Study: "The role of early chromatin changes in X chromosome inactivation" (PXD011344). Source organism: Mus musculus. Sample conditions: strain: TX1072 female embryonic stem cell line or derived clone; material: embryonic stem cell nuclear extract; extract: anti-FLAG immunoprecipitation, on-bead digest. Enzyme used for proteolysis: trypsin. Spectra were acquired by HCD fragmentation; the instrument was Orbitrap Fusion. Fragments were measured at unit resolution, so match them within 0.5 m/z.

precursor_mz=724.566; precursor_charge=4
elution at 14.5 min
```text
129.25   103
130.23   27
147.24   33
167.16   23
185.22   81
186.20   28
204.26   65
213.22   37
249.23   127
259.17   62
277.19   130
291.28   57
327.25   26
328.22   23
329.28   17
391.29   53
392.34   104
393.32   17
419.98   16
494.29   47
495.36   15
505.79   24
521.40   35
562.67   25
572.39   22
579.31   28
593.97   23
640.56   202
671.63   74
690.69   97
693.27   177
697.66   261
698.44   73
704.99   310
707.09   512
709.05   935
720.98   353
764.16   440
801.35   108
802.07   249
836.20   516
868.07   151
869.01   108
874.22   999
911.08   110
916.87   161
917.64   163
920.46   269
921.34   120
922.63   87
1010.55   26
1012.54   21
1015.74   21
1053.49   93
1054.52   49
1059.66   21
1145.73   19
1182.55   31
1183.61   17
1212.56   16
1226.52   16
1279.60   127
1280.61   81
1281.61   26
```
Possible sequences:
  M[Oxidation]ENCLGDSRHEAEKPETSENTETSGK, very strong, 99%
Modified residues: oxidation on M1
Elemental formula: C113H183N35O50S2
Calculated monoisotopic mass: 2894.2294 Da
Share of listed intensity explained: 48%
Backbone bonds with an ion: 15 of 25
Species: Mus musculus
Peaks accounted for: y(1)-H2O at 129.25 | y(1) at 147.24 | y(2) at 204.26 | a(2) at 249.23 | b(2)-H2O at 259.17 | b(2) at 277.19 | y(3) at 291.28 | b(3) at 391.29 | y(4) at 392.34 | y(4) 13C at 393.32 | b(4) at 494.29 | b(4) 13C at 495.36 | y(5) at 521.40 | a(5) at 579.31 | y(12)(2+) at 640.56 | b(19)(3+) at 720.98 | y(21)(3+) at 764.16 | y(23)(3+) at 836.20 | y(24)(3+) at 874.22 | y(25)(3+) at 916.87 | y(18)(2+) at 1015.74 | y(10) at 1053.49 | y(10) 13C at 1054.52 | y(11) at 1182.55 | y(11) 13C at 1183.61 | y(12) at 1279.60 | y(12) 13C at 1280.61